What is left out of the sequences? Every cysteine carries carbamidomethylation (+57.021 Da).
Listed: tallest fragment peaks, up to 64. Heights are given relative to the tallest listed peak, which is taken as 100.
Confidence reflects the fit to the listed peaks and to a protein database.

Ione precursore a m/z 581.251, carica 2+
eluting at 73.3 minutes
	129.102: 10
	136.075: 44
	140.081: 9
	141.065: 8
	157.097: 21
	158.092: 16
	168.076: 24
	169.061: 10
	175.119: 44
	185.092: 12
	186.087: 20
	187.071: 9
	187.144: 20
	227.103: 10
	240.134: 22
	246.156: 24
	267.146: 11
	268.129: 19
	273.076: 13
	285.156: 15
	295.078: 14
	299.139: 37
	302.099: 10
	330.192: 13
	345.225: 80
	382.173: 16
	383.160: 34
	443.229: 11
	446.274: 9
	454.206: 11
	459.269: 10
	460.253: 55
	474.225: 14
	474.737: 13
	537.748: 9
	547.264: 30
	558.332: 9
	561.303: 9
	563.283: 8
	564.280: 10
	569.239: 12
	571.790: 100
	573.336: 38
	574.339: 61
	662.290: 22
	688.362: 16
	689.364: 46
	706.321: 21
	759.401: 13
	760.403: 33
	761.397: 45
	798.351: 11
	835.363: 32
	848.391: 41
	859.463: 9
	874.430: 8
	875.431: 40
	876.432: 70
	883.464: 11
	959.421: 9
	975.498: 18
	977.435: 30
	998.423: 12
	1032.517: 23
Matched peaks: 136.075 (imm Y), 158.092 (y1-NH3), 175.119 (y1), 246.156 (y2), 299.139 (a2), 706.321 (y6), 835.363 (y7), 998.423 (y8)
Ranked matches:
- YYEMVDDAR	95%
Chemical formula: C50H72N12O18S
Calculated monoisotopic mass: 1160.4808 Da
Share of listed intensity explained: 15%
Cleavages seen: 5 of 8
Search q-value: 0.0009
Protein: Ribonucleoside-diphosphate reductase subunit alpha (nrdE, P9WH75)
Protein positions: 342-350
Neutral mass: 1160.487 Da
Residues whose order the peaks leave open: M4-D7

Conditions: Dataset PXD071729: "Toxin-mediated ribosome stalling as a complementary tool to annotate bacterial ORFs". The sample is from Mycobacterium tuberculosis H37Rv. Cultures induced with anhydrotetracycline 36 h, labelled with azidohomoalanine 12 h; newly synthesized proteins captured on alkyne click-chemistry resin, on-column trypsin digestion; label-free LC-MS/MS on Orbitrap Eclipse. Protein digestion was performed with trypsin. MS used: Orbitrap Eclipse.